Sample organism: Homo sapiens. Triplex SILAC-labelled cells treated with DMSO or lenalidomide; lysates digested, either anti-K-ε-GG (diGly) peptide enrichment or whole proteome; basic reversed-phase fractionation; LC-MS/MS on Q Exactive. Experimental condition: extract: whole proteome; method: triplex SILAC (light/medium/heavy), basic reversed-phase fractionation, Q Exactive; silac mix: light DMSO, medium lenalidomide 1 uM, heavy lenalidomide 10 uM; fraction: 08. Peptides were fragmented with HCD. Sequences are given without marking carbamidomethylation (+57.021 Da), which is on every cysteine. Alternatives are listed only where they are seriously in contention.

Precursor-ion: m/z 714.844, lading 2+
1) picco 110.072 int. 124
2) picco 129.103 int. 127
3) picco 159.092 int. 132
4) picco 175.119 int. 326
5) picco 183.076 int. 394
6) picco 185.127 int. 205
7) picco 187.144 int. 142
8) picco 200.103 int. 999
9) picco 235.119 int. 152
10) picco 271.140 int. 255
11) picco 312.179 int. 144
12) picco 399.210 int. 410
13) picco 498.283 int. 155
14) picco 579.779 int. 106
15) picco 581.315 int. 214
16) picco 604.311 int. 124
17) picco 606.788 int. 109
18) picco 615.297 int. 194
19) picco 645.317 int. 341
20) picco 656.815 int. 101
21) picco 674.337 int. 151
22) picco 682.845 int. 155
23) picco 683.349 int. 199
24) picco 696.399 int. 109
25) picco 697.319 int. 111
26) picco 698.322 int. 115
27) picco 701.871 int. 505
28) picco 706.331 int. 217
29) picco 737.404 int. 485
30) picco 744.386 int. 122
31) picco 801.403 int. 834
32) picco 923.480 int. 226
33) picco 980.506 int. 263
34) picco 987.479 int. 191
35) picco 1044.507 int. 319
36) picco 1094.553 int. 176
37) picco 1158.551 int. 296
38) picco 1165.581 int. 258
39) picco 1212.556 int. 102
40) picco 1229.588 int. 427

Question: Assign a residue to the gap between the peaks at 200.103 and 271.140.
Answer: The match is alanine (A): gap 71.037, residue mass 71.037.

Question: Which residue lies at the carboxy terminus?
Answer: Residue: arginine (R).

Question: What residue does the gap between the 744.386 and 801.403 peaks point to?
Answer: Peak-to-peak difference 57.017; matches glycine (G), residue mass 57.021.

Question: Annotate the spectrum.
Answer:
* 175.119 = y(1) +R
* 312.179 = y(2) +H
* 399.210 = y(3) +S
* 498.283 = y(4) +V
* 645.317 = y(5) +M(ox)
* 744.386 = y(6) +V
* 801.403 = y(7) +G
* 987.479 = y(8) +W
* 1044.507 = y(9) +G
* 1158.551 = y(10) +N
* 579.779 = y(10)²⁺
* 1229.588 = y(11) +A
* 615.297 = y(11)²⁺
* 200.103 = b(2) +AQ
* 271.140 = b(3) +A
* 581.315 = y(5)-CH4SO
* 737.404 = y(7)-CH4SO
* 980.506 = y(9)-CH4SO
* 1094.553 = y(10)-CH4SO
* 1212.556 = y(11)-NH3
* 606.788 = y(11)-NH3²⁺
* 183.076 = b(2)-NH3
* 682.845 = precursor-CH4SO²⁺
* 706.331 = precursor-NH3²⁺
* 110.072 = imm H
* 159.092 = imm W
* 683.349 = precursor-CH4SO²⁺ iso1

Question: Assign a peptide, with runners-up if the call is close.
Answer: AQANGWGVM(ox)VSHR
Estimated probability: 0.99